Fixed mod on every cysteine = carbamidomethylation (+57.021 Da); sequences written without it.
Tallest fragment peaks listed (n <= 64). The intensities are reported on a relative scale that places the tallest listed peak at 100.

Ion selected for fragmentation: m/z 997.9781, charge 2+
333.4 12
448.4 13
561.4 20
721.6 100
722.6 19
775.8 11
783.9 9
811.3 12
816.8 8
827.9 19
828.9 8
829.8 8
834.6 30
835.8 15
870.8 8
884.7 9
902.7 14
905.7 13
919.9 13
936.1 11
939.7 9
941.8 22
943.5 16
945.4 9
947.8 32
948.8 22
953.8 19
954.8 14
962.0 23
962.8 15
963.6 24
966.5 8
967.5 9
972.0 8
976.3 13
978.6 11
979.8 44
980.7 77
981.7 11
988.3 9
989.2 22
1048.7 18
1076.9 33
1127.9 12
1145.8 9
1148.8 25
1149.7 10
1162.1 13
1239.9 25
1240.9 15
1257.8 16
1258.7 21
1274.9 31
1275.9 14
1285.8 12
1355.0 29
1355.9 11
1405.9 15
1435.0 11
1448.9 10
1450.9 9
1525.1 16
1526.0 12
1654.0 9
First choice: NLNEK(+42.01)DYELLCLDGTR (0.90)
Modified residues: acetylation on K5
Formula: C84H135N23O31S
Monoisotopic mass: 1993.9415 Da
Precursor error: +0.1 ppm
Share of listed intensity explained: 46%
Bonds covered: 12 of 15
Protein: Serotransferrin (TF, P02787)
Position in protein: 572-587
Organism: Homo sapiens
Neutral mass: 1993.942 Da
Order not fixed by the main ion series: N1-L2, G14-R16
Annotation:
333.4 12 y3
448.4 13 y4
561.4 20 y5
721.6 100 y6
722.6 19 y6 isotope
775.8 11 unassigned
783.9 9 unassigned
811.3 12 unassigned
816.8 8 unassigned
827.9 19 unassigned
828.9 8 unassigned
829.8 8 unassigned
834.6 30 y7
835.8 15 unassigned
870.8 8 unassigned
884.7 9 y14++
902.7 14 b7-NH3
905.7 13 unassigned
919.9 13 unassigned
936.1 11 unassigned
939.7 9 unassigned
941.8 22 unassigned
943.5 16 unassigned
945.4 9 unassigned
947.8 32 y8
948.8 22 y8 isotope
953.8 19 unassigned
954.8 14 unassigned
962.0 23 unassigned
962.8 15 unassigned
963.6 24 unassigned
966.5 8 unassigned
967.5 9 unassigned
972.0 8 unassigned
976.3 13 unassigned
978.6 11 unassigned
979.8 44 unassigned
980.7 77 unassigned
981.7 11 unassigned
988.3 9 unassigned
989.2 22 prec-H2O++
1048.7 18 b8
1076.9 33 y9
1127.9 12 unassigned
1145.8 9 unassigned
1148.8 25 unassigned
1149.7 10 unassigned
1162.1 13 unassigned
1239.9 25 y10
1240.9 15 y10 isotope
1257.8 16 b10-NH3
1258.7 21 unassigned
1274.9 31 b10
1275.9 14 b10 isotope
1285.8 12 unassigned
1355.0 29 y11
1355.9 11 y11 isotope
1405.9 15 unassigned
1435.0 11 b11
1448.9 10 unassigned
1450.9 9 unassigned
1525.1 16 y12
1526.0 12 y12 isotope
1654.0 9 y13

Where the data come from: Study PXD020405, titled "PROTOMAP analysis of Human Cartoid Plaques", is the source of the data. Species of origin: Homo sapiens. Recorded for this sample: material: carotid atherosclerotic plaque tissue; clinical group: carotid atherosclerosis; method: SDS-PAGE in-gel tryptic digest, label-free LC-MS/MS; fraction: gel band 7. The digesting enzyme was trypsin. Which fragmentation method? CID. MS2 resolution: low (0.5 m/z tolerance).